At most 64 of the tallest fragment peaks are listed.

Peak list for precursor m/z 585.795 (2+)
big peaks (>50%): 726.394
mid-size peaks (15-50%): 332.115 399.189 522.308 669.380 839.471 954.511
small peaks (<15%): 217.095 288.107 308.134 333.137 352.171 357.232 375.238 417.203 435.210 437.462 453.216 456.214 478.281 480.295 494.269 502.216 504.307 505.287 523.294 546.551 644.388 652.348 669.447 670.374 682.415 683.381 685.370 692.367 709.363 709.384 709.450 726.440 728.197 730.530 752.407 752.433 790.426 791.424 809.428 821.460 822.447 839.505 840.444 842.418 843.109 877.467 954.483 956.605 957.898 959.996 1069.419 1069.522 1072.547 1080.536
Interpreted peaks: 375.238 (y3+), 522.308 (y4+), 669.380 (y5+), 726.394 (y6+), 839.471 (y7+), 954.511 (y8+), 1069.522 (y9+), 332.115 (b3+), 502.216 (b5+), 357.232 (y3-H2O+), 505.287 (y4-NH3+), 652.348 (y5-NH3+), 709.363 (y6-NH3+), 821.460 (y7-H2O+), 822.447 (y7-NH3+), 352.171 (internal GFF), 453.216 (internal GFFT)
Candidate: TDDIGFFTVR
ID confidence: 0.99
Chemical formula: C53H79N13O17
Share of listed intensity explained: 65%
Order not shown by the fragments: T8-R10

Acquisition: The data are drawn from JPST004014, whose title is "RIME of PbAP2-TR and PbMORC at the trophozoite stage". Origin (species): Plasmodium berghei. The sample: material: parasites from infected mouse whole blood; time: 12 h post infection (trophozoite stage); extract: anti-GFP chromatin immunoprecipitation (RIME). The sample was digested using trypsin.